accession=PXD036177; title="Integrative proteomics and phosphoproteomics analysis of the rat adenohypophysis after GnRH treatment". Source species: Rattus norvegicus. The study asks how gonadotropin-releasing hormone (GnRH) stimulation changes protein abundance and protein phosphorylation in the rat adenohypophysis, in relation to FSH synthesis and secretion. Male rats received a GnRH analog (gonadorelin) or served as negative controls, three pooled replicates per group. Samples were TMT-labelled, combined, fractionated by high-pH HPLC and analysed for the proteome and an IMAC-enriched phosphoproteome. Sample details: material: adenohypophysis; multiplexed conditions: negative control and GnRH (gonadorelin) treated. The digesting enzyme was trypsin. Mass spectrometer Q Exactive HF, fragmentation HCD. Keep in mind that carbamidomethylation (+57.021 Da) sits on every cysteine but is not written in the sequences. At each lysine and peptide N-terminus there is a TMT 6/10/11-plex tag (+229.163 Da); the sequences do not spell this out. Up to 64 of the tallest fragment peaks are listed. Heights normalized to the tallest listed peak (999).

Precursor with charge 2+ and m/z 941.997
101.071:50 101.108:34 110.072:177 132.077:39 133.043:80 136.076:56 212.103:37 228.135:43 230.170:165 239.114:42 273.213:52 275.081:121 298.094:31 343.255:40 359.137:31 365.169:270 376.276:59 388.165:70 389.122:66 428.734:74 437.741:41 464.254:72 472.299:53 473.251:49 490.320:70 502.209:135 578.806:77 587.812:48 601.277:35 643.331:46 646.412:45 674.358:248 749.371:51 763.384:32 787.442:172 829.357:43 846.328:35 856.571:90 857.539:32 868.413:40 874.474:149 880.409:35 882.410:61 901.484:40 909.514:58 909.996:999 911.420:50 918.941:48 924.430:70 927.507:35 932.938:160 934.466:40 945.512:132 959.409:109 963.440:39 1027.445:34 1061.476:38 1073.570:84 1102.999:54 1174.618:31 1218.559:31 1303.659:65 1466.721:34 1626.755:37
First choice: GGEFEMM[Oxidation]PLGVNK
Reliability: 85%
Modifications: oxidation on M7; Elemental formula: C77[13C]8H137N17[15N]2O24S2; Theoretical neutral mass: 1881.9734 Da; Intensity explained: 27%; Source protein: Murinoglobulin-1 (Mug1, Q03626); Taxon: Rattus norvegicus
What each peak is: 230.17 whole tag, 376.28 y1, 490.32 y2, 646.41 y4, 749.37 b5, 880.41 b6, 910.00 prec-CH4SO²⁺, 1027.45 b7